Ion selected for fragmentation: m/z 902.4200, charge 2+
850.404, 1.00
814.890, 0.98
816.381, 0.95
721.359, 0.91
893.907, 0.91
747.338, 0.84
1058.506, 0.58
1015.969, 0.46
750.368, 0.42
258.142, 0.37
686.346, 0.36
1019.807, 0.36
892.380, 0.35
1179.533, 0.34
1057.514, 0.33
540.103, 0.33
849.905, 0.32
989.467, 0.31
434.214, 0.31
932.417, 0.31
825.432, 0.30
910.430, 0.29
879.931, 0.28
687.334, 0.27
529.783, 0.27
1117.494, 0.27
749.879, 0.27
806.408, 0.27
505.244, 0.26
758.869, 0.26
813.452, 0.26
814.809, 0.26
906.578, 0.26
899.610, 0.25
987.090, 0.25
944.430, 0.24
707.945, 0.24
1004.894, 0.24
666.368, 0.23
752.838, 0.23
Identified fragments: {"505.244": "y6", "747.338": "y8 +NQ", "1117.494": "y11 +EQI", "758.869": "y15++", "687.334": "b7", "816.381": "b8 +E", "944.430": "b9 +Q", "1057.514": "b10 +I", "721.359": "b14++", "749.879": "b15++ +G", "849.905": "b17++ +EA", "750.368": "y15-NH3++", "814.890": "y16-NH3++", "893.907": "parent-NH3++", "258.142": "int(EK)"}
Suggested sequence: ASEAEKAEQINQAAGEAS (confidence 0.99)
PTMs: none | Elemental formula: C72H118N22O32 | Precursor error: -1.6 ppm | Intensity explained: 48% | Bonds covered: 9 of 17 | Source protein: Stomatin-like protein 2, mitochondrial (STOML2, Q9UJZ1) | Location: 228-245 | Organism: Homo sapiens | Peptide ends: one end was not made by the enzyme

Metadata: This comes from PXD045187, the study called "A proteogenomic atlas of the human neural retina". The biological source of the sample is Homo sapiens. The sample: material: neural retina; clinical group: healthy (no visual impairment). Peptides were produced with chymotrypsin as the protease. Measurements were performed with timsTOF Pro 2 as the instrument.